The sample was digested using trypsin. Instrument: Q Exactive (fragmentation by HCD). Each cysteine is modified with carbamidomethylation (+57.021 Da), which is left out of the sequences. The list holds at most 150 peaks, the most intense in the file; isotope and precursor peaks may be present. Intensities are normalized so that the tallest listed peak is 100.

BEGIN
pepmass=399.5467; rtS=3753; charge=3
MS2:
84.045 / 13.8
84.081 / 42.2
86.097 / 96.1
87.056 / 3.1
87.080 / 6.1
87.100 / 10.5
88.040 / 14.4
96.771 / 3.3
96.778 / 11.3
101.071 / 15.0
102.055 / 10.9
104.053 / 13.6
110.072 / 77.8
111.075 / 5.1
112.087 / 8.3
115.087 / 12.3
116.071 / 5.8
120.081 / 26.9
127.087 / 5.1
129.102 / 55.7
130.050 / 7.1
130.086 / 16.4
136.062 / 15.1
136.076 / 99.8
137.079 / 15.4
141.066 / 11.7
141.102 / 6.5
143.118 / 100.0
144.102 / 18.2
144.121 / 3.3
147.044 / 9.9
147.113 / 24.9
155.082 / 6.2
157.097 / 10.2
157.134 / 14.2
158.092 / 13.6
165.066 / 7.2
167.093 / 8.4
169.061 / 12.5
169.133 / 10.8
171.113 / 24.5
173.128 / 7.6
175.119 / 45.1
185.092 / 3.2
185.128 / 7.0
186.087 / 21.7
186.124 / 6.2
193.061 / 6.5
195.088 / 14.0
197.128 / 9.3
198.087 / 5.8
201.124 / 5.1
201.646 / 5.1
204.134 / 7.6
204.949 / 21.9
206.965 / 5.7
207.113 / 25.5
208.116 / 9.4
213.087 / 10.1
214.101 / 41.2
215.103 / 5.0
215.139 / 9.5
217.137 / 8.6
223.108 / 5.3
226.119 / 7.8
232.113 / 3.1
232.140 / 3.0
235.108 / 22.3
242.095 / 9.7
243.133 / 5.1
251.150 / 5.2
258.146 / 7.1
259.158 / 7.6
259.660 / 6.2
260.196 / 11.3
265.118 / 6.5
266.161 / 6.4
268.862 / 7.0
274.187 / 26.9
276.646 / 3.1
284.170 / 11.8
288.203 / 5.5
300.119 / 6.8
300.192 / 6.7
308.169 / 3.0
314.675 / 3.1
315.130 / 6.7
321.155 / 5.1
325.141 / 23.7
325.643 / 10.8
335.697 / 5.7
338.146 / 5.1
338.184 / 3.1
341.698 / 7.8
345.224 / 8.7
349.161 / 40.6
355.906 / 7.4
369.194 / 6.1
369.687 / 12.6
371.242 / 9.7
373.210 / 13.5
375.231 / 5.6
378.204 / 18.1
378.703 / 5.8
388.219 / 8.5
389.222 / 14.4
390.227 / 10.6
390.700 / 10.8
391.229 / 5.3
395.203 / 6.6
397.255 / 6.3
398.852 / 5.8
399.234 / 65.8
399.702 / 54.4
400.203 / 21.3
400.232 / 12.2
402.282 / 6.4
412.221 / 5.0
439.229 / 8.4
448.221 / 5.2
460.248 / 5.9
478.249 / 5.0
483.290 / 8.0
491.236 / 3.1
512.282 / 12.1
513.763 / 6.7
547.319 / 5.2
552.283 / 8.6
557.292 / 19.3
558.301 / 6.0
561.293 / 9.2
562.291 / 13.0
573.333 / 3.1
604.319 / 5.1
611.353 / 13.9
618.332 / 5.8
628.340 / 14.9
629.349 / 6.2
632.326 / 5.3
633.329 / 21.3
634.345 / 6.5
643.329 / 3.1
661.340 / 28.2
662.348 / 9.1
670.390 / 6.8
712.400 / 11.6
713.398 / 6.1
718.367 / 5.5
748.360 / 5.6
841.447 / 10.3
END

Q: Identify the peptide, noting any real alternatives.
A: {"AVANETVDIHK": "99%"}

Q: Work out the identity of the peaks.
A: 143.12 = a_2, 86.10 = Imm-L/I, 110.07 = Imm-H, 129.10 = y_1-H2O, 84.08 = Imm-K-NH3, 147.11 = y_1, 171.11 = b_2, 130.09 = y_1-NH3, 88.04 = Imm-D, 611.35 = y_5, 84.05 = Imm-E-H2O, 512.28 = y_4, 284.17 = y_2, 712.40 = y_6, 102.06 = Imm-E, 87.10 = Imm-L/I isotope, 841.45 = y_7, 315.13 = int. ANE, 513.76 = y_9(2+), 266.16 = y_2-H2O, 397.26 = y_3, 713.40 = y_6 isotope, 111.08 = Imm-H isotope, 412.22 = y_7-H2O(2+), 478.25 = y_8(2+), 144.12 = a_2 isotope, 87.06 = Imm-N, 338.18 = b_4-H2O

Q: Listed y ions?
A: y1, y2, y3, y4, y5, y6, y7, y8 and y9.

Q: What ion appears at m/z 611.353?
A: You are looking at y_5 at m/z 611.353, which corresponds to the last 5 residues (VDIHK), charge 1+.

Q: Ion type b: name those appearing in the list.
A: b2.

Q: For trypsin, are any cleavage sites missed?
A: Zero.